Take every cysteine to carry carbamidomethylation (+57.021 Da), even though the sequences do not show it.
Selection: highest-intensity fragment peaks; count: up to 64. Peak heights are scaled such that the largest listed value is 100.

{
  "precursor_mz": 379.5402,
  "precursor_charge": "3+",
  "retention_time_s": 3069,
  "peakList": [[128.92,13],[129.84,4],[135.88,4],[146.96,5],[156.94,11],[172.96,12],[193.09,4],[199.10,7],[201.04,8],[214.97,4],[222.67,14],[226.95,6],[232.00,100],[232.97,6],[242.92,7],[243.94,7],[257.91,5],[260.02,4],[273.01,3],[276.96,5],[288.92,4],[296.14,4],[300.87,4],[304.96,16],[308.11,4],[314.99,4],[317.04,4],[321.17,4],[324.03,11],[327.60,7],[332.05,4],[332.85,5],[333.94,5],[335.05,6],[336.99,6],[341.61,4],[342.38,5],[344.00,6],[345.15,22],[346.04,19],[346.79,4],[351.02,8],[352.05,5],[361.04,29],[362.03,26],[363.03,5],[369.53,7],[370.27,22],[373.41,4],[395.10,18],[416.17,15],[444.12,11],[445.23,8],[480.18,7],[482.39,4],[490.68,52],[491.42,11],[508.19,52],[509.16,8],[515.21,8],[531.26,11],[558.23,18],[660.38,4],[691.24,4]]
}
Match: GVCQPLHLGR
Assignment confidence: 95%
Close rivals: n/a
Source protein: Proofreading thioesterase EntH (entH, P0A8Y8)
Protein positions: 100-109
Precursor neutral mass: 1135.599 Da
Residues whose order the peaks leave open: G1-V2, Q4-H7, G9-R10
Marked peaks: 232.00 = y2, 490.68 = y8++, 345.15 = y3, 128.92 = a2, 172.96 = y3++, 444.12 = b8-H2O++, 156.94 = b2, 317.04 = b3

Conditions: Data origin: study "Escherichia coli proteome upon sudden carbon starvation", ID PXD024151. Sample source (organism): Escherichia coli. Cleaved with trypsin. Measured on LTQ Orbitrap Elite (CID). Expect fragment mass errors of up to 0.5 m/z.